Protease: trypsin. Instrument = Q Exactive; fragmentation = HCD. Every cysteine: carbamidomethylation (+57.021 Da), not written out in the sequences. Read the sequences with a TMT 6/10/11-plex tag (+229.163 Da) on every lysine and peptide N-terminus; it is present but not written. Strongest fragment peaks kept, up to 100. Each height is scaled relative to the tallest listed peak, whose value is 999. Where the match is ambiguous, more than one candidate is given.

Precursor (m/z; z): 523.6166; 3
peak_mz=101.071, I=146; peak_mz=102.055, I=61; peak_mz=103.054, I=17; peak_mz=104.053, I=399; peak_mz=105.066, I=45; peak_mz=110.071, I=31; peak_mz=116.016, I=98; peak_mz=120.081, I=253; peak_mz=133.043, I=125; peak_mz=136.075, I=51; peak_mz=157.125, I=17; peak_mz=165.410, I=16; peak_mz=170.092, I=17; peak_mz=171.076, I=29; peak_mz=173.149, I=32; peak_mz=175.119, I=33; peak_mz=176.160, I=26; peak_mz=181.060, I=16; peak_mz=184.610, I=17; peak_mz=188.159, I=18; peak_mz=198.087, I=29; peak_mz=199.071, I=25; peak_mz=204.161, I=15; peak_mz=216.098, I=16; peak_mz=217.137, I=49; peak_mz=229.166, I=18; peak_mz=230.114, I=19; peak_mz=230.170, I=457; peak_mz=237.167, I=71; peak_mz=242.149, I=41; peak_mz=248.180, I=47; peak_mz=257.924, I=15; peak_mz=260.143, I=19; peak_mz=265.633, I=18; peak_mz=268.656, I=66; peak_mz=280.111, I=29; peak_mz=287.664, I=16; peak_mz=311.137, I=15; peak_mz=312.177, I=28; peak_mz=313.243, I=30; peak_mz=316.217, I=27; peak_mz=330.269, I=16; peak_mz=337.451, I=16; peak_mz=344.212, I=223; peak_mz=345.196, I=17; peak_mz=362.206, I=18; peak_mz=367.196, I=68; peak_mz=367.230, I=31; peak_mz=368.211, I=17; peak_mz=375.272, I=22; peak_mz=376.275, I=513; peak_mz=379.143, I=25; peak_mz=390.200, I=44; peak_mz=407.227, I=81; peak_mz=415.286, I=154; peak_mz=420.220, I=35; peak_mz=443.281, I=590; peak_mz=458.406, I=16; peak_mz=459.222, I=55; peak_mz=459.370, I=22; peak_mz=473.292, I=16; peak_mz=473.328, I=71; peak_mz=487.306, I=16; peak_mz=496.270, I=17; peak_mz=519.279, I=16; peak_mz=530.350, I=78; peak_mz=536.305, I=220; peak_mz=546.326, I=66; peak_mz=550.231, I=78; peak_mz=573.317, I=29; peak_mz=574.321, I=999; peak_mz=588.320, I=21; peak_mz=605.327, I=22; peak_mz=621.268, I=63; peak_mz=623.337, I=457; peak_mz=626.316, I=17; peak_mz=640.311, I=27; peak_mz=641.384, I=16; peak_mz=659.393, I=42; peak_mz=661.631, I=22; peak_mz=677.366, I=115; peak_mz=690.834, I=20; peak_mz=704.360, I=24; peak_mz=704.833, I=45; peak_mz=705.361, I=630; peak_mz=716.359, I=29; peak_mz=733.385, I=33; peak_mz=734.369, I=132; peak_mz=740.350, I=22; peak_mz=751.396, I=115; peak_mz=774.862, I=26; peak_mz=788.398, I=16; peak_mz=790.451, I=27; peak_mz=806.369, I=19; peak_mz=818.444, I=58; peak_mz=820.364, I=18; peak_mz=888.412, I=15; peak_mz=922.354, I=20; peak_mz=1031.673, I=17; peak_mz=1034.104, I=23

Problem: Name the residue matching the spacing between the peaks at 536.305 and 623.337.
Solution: It works out to 87.032, which fits serine (S) (residue mass 87.032).

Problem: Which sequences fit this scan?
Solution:
- NVMMIQSCK [confident]

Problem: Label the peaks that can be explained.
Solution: b(3) 574.32; b(4) 705.36; b(2) 443.28; y(1) 376.28; cleaved tag 230.17; y(3) 623.34; imm M 104.05; b(1) 344.21; y(2) 536.31; a(2) 415.29; imm Q 101.07; y(4)-NH3 734.37; imm C(cam) 133.04; a(4) 677.37; y(4) 751.40; y(4)-H2O 2+ 367.20; a(3) 546.33; y(2) 2+ 268.66; b(5) 818.44; IQ internal 242.15; y(4)-H2O 733.39; QS-H2O internal 198.09; a(5) 790.45; a(1) 316.22; y(3)-H2O 605.33; y(2)-NH3 2+ 260.14; QS internal 216.10; y(2)-NH3 519.28

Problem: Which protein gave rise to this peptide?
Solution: CCN family member 1 (Ccn1, P18406), residues 344 to 352.

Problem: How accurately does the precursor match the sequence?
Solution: The deviation from the calculated m/z of 523.6170 is -0.7 ppm.

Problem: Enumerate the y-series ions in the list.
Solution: y1, y2, y3 and y4.